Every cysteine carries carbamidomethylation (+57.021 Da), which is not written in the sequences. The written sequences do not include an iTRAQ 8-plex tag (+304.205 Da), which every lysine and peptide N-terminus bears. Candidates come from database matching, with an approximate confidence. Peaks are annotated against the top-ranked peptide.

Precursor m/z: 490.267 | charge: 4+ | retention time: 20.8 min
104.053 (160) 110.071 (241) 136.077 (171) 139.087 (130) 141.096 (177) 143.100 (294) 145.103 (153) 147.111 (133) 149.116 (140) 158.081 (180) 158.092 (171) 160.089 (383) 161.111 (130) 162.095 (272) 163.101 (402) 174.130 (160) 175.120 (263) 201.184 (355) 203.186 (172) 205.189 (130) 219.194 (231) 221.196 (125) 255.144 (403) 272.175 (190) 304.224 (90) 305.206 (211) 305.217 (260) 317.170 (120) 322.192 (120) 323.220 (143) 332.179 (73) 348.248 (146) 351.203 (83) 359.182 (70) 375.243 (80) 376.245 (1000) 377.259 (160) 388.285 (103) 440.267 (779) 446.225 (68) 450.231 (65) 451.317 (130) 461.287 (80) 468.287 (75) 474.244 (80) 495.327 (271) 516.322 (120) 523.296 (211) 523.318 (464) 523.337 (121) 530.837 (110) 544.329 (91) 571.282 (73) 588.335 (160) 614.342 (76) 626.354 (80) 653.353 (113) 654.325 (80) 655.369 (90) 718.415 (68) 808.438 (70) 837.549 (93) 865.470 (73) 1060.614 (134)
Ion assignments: 175.120 = y1 +R; 272.175 = y2 +P; 440.267 = y4 +PA; 588.335 = y8++; 376.245 = b1 +A; 523.318 = b2 +F; 808.438 = b9++; 158.092 = y1-NH3; 255.144 = y2-NH3; 348.248 = a1; 495.327 = a2; 626.354 = a3; 104.053 = imm M
Peptide candidates:
#1 AFMEDSTKPAPR, probability 99%
Elemental formula: C72[13C]14H140N22[15N]2O25S | Calculated monoisotopic mass: 1957.0553 Da | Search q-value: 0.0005 | From protein: Olfactomedin-like domain-containing protein (OLFML1, A0ABI7ZG61) | Residues: 248-259 | Protein's organism: Felis catus | Neutral mass: 1957.039 Da | Order taken from the database: M3-E4, D5-K8

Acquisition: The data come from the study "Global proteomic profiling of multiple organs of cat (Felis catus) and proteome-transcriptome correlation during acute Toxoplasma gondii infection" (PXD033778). In terms of species, the sample is from Felis catus. Experimental condition: time: 7 days post-infection. Proteolysis: trypsin. MS instrument: TripleTOF 5600.